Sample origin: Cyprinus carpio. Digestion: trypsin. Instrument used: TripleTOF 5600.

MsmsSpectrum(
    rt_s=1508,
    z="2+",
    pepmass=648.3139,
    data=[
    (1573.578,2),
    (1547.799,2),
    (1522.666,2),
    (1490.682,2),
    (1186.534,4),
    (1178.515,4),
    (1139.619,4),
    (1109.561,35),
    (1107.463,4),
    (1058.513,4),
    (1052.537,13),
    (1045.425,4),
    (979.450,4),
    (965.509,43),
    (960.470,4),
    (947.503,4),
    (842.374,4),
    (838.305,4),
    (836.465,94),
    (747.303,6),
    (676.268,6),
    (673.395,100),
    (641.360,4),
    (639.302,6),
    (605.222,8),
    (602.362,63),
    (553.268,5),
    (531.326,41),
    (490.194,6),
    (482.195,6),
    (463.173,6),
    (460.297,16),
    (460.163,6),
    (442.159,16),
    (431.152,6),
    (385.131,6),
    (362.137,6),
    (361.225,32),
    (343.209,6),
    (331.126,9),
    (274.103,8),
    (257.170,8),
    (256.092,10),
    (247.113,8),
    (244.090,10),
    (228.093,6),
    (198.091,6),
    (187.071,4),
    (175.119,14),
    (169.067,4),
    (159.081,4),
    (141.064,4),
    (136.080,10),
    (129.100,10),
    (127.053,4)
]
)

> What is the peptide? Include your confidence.
GEGSEYAAAVSVR
Probability: 99%

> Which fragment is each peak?
175.119 y1
187.071 b2
244.090 b3
256.092 int(EGS-18)
274.103 int(EGS)
331.126 b4
343.209 y3-18
361.225 y3
442.159 b5-18
460.163 b5
460.297 y4
531.326 y5
602.362 y6
605.222 b6-18
639.302 parent-18(2+)
673.395 y7
676.268 b7-18
747.303 b8-18
836.465 y8
947.503 y9-18
965.509 y9
1052.537 y10
1109.561 y11